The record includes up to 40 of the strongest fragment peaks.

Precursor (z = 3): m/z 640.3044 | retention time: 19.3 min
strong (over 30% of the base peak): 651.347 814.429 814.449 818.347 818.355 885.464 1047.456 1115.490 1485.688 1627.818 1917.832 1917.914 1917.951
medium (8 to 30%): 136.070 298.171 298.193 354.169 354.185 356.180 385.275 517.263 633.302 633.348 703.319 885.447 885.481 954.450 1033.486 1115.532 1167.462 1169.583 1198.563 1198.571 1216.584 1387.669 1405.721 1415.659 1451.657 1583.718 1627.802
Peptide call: SPIPGAGAYADDTAGAAAATGN
Probability: 0.90
Mods: none | Calculated monoisotopic mass: 1917.8704 Da | Error: +10.9 ppm | Matched intensity: 22% | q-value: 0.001 | Protein's organism: Homo sapiens | Precursor neutral mass: 1917.891 Da | Residues the ladder does not order: S1-I3, P4-A8, A14-A16, A17-N22
Fragment ions:
ion	m/z
b3	298.17
b8-H2O	633.35
b8	651.35
y9	703.32
b9	814.43
b10	885.45
b12	1115.49
b13-H2O	1198.56
b13	1216.58
b16	1415.66

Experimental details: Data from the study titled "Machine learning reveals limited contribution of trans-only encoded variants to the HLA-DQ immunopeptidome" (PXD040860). This one is from Homo sapiens. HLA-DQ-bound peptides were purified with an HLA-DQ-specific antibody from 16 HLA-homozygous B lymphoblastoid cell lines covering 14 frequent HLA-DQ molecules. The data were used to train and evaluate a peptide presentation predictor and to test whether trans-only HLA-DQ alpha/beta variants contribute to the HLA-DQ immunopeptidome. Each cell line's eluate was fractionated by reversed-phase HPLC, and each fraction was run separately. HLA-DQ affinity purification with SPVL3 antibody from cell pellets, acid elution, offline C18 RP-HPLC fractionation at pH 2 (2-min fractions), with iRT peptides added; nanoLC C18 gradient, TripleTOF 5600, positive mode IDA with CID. The sample: run type: fraction series; strain: IHW09075; material: HLA-homozygous B lymphoblastoid cells; medium: RPMI with 15% fetal bovine serum and sodium pyruvate; extract: HLA-DQ-bound peptides (SPVL3 antibody affinity eluate); fraction: RP-HPLC fraction 20. The peptides were analyzed without enzymatic digestion. Mass spectrometer: TripleTOF 5600.